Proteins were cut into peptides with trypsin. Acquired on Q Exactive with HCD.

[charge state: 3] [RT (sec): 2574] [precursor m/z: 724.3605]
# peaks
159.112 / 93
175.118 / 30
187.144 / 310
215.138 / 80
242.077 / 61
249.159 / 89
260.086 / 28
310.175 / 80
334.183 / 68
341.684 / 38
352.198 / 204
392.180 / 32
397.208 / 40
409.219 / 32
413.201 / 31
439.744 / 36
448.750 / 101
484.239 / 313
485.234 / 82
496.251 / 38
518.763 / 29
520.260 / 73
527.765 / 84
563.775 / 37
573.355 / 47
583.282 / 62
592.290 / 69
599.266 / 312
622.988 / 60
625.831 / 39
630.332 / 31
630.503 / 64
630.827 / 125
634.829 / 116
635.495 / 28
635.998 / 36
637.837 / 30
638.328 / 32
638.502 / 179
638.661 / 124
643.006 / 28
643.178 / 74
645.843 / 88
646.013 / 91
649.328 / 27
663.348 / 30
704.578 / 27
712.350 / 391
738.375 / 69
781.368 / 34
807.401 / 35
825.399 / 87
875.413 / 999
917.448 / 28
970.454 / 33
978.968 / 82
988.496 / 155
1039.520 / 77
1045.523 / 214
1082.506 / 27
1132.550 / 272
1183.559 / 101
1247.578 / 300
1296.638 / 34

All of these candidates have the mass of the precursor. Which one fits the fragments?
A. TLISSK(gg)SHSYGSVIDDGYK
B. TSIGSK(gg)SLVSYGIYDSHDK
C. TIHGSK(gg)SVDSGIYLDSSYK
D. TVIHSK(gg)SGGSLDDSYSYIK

Final answer: C, TIHGSK(gg)SVDSGIYLDSSYK. The number of matched b and y ions is 4 for A, 0 for B, 20 for C and 3 for D.

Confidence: 0.99
Assigned peaks: 875.413 is y7; 712.350 is y6; 484.239 is y4; 599.266 is y5; 187.144 is a2; 1247.578 is y11; 1132.550 is y10; 1045.523 is y9; 352.198 is b3; 988.496 is y8; 1183.559 is b11; 978.968 is y17^2+; 310.175 is y2; 215.138 is b2; 1039.520 is b9; 520.260 is b9^2+; 592.290 is b11^2+; 334.183 is b3-H2O; 583.282 is b11-H2O^2+; 242.077 is int. DSG-H2O; 397.208 is y3; 496.251 is b5; 563.775 is b10^2+; 970.454 is y17-NH3^2+; 392.180 is int. YLD; 409.219 is b4; 260.086 is int. DSG